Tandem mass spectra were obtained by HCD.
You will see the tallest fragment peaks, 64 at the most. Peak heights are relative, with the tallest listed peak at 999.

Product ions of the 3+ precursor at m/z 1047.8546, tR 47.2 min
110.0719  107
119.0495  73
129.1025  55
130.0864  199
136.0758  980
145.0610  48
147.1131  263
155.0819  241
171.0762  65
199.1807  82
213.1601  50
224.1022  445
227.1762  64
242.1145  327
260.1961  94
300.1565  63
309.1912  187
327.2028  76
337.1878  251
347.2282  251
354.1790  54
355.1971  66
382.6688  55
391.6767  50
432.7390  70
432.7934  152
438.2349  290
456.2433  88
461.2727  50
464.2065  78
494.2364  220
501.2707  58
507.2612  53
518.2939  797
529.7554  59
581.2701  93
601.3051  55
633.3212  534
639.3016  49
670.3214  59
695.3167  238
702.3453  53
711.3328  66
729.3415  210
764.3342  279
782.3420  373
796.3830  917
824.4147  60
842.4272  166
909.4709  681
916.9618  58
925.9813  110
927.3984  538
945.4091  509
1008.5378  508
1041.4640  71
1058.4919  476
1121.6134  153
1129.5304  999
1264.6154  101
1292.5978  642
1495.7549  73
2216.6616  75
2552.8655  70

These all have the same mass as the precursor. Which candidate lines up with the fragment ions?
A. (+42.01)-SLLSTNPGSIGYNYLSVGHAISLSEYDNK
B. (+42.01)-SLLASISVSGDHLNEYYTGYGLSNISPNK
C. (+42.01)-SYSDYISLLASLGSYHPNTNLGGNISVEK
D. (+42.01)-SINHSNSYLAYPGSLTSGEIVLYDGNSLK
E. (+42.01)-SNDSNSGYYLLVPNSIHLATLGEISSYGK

Option: D; peptide: (+42.01)-SINHSNSYLAYPGSLTSGEIVLYDGNSLK. The counts of b and y ions that match are 1 for A, 2 for B, 1 for C, 21 for D and 1 for E.

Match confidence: 99%
Fragment annotation: imm H = 110.0719; y1-18 = 129.1025; y1-17 = 130.0864; imm Y = 136.0758; int GS = 145.0610; y1 = 147.1131; int PG = 155.0819; int IV = 213.1601; int PGS-18 = 224.1022; int PGS = 242.1145; y2 = 260.1961; int GEI = 300.1565; y3 = 347.2282; int PGSL = 355.1971; b7-18^2 = 382.6688; b7^2 = 391.6767; int PGSLT = 456.2433; y4 = 461.2727; b8-18^2 = 464.2065; b4 = 494.2364; y5-17 = 501.2707; y5 = 518.2939; b9^2 = 529.7554; b5 = 581.2701; y6 = 633.3212; b6 = 695.3167; b7-18 = 764.3342; b7 = 782.3420; y7 = 796.3830; y8 = 909.4709; y18-17^2 = 916.9618; b8-18 = 927.3984; b8 = 945.4091; y9 = 1008.5378; b9-17 = 1041.4640; b9 = 1058.4919; y10 = 1121.6134; b10 = 1129.5304; b11 = 1292.5978; y14 = 1495.7549